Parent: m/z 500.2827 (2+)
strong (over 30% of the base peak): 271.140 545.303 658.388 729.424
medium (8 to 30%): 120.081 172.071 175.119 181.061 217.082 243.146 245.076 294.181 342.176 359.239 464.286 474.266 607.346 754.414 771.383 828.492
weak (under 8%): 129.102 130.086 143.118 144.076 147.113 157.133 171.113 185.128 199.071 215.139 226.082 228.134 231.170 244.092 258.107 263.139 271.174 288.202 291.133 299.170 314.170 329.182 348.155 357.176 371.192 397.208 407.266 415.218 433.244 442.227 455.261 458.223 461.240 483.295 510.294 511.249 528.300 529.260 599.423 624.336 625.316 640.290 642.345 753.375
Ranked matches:
#1 (carb)-GAVAIADAIR (99%)
Formula: C42H74N14O14
Error: -0.0 ppm
Backbone bonds with an ion: 8 of 9
Source protein: Ran GTPase-activating protein 1 (RANGAP1, P46060)
Protein positions: 280-289
Residues whose order the peaks leave open: G1-A2
Assigned peaks: y1 175.119 | y2 288.202 | y3 359.239 | y4 474.266 | y5 545.303 | y6 658.388 | y7 729.424 | y8 828.492 | b2 172.071 | b3 271.140 | b4 342.176 | b5 455.261 | y2-17 271.174 | a2 144.076 | a3 243.146 | internal-AV-28 143.118 | internal-AI-28 157.133 | internal-AV 171.113 | internal-AI 185.128 | internal-ADA 258.107 | internal-AIAD 371.192

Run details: Source organism: Homo sapiens. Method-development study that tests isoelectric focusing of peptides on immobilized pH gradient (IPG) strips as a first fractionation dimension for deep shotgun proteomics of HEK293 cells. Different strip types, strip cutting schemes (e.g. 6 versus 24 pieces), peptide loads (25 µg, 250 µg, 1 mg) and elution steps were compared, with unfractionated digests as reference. Recorded for this sample: run type: fraction series; strain: HEK293; material: cells; fraction: 04. The peptides result from digestion with trypsin. Spectra were acquired by HCD fragmentation.